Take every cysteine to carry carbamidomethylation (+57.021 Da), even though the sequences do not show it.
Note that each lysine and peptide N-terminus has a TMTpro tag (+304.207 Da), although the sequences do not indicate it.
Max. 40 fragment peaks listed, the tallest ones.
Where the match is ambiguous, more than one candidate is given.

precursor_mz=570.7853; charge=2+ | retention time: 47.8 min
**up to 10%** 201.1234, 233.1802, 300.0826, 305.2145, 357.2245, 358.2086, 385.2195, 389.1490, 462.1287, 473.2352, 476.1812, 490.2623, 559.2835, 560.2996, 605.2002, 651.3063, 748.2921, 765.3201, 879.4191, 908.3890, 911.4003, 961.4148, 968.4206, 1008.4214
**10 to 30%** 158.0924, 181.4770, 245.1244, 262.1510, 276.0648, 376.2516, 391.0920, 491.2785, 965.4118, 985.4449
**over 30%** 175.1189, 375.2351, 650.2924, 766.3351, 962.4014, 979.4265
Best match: ADCDISR 0.99
Molecular formula: C39[13C]7H78N12[15N]2O17S; Matched intensity: 67%; Bonds covered: 6 of 6; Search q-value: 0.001; Neutral mass: 1139.556 Da
Peak labels: y3 = 375.2351 | y5 = 650.2924 | b4 = 766.3351 | y1 = 175.1189 | DCD internal = 391.0920 | b2 = 491.2785 | DC internal = 276.0648 | y2-NH3 = 245.1244 | y2 = 262.1510 | b1 = 376.2516 | y1-NH3 = 158.0924 | y3-H2O = 357.2245 | y6 = 765.3201 | intact tag = 305.2145 | y4 = 490.2623 | y4-NH3 = 473.2352 | b5 = 879.4191 | b3 = 651.3063 | CDI internal = 389.1490 | y3-NH3 = 358.2086 | y6-NH3 = 748.2921 | IS internal = 201.1234 | CDIS internal = 476.1812

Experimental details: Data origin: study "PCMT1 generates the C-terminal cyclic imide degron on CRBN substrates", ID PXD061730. Species in the dataset: Homo sapiens and Mus musculus. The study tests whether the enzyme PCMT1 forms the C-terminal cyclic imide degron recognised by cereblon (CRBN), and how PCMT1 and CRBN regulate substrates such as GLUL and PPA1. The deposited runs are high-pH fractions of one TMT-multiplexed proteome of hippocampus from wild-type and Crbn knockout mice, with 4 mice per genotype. Recorded for this sample: run type: fraction series; material: hippocampus; tmt channels: wild type and Crbn knockout mice (4 each); fraction: 4. Cleavage enzyme: trypsin. The measurements used Orbitrap Eclipse as the mass spectrometer and HCD for fragmentation.